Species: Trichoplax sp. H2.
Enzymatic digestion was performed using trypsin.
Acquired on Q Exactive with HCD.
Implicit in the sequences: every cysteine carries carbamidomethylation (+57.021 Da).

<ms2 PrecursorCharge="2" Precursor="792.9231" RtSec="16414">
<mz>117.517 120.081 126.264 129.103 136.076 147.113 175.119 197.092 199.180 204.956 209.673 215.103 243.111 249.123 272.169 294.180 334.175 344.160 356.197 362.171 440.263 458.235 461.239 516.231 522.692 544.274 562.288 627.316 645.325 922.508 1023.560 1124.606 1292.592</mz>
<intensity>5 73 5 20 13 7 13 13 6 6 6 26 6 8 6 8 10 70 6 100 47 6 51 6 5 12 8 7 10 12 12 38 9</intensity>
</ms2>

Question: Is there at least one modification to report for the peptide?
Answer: The answer is yes: acetylation on the N-terminus.

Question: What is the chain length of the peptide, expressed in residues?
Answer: The peptide has 15 residues.

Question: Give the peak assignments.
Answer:
| m/z | ion |
|---|---|
| 120.081 | immonium F |
| 175.119 | y1 |
| 197.092 | b2-H2O |
| 215.103 | b2 |
| 249.123 | int TF |
| 272.169 | y2 |
| 334.175 | a3 |
| 344.160 | b3-H2O |
| 362.171 | b3 |
| 440.263 | y4 |
| 461.239 | b4 |
| 544.274 | b5-H2O |
| 562.288 | b5 |
| 645.325 | b6-H2O |
| 922.508 | y9 |
| 1023.560 | y10 |
| 1124.606 | y11 |

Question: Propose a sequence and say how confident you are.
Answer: {"[Acetyl]-ATFVTTQPSGIPAPR": 0.99}